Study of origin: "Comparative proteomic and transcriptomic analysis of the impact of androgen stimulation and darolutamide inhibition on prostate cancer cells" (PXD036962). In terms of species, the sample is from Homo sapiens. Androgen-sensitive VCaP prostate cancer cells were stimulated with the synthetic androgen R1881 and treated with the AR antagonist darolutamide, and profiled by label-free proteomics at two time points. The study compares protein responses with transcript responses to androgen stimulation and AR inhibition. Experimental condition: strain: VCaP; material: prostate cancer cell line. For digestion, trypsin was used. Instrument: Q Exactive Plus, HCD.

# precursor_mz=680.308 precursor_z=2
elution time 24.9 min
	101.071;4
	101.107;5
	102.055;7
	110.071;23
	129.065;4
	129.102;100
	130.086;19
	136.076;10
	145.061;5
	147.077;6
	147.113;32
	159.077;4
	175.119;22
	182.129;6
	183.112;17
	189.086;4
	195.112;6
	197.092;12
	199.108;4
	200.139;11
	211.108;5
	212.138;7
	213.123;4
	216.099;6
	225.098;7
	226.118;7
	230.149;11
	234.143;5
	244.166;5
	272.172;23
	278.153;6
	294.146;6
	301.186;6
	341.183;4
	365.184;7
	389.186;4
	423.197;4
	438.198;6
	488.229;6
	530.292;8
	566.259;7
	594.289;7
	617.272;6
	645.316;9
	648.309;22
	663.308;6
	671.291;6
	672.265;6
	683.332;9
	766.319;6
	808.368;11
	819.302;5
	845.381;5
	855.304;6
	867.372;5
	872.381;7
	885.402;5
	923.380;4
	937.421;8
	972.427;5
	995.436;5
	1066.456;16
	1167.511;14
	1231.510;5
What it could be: {"KTEEYDTQAM[+15.9949]K": "99%"}
Modified residues: oxidation on M10
Chemical formula: C56H90N14O23S
Theoretical neutral mass: 1358.6024 Da
Matched intensity: 56%
Species: Homo sapiens
Order taken from the database: Y5-D6
Interpreted peaks: 147.11 y1, 294.15 y2, 365.18 y3, 594.29 y5, 872.38 y7, 1231.51 y10, 230.15 b2, 488.23 b4, 766.32 b6, 867.37 b7, 995.44 b8, 1066.46 b9, 129.10 y1-H2O, 130.09 y1-NH3, 301.19 y3-CH4SO, 530.29 y5-CH4SO, 645.32 y6-CH4SO, 937.42 y8-CH4SO, 1167.51 y10-CH4SO, 212.14 b2-H2O, 213.12 b2-NH3, 341.18 b3-H2O, 101.11 a1, 648.31 precursor-CH4SO 2+, 671.29 precursor-H2O 2+, 101.07 Q immonium, 102.06 E immonium, 136.08 Y immonium